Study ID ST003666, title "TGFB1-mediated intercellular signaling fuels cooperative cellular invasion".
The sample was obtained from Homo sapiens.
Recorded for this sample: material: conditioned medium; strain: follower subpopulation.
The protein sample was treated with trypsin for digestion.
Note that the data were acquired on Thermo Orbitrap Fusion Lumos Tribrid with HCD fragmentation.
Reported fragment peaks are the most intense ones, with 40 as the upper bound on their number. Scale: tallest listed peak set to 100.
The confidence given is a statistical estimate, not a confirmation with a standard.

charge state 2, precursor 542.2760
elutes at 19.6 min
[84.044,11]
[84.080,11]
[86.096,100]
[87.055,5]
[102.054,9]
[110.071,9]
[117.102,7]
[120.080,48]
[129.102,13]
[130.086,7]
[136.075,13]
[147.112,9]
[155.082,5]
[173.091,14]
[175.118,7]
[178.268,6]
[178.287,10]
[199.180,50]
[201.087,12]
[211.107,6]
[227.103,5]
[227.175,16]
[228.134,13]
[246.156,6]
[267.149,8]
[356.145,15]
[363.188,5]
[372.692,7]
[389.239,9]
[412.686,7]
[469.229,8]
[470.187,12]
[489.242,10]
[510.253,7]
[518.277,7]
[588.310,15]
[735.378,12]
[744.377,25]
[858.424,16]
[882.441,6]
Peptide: VQAFQFTDK
Match confidence: 75%
Lower-ranked matches: none
Peak annotations: 147.112 y1, 363.188 y3, 510.253 y4, 228.134 b2, 129.102 y1-H2O, 130.086 y1-NH3, 211.107 b2-NH3, 84.044 Imm-Q-NH3, 84.080 Imm-K-NH3, 120.080 Imm-F